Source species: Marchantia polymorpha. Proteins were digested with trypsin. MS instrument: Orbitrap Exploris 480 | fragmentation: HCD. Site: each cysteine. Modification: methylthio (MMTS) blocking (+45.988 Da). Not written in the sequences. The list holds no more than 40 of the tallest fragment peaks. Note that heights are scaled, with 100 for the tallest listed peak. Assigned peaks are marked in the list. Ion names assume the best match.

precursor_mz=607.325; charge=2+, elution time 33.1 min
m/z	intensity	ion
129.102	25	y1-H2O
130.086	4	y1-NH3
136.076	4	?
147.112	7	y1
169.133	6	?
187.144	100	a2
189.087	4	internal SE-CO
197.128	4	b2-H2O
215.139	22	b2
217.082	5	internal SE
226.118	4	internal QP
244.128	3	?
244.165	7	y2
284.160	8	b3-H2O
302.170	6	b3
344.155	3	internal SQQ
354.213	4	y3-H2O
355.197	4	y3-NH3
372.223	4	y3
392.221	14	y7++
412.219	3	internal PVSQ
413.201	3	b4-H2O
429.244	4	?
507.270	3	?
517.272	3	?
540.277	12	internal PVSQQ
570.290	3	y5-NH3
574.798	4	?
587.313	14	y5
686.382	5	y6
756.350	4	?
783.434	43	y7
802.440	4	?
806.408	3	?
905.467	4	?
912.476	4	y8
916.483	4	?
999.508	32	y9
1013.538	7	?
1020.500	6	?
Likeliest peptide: TISEPVSQQPK, 99%
Modifications: none
Chemical formula: C52H88N14O19
Calculated mass: 1212.6350 Da
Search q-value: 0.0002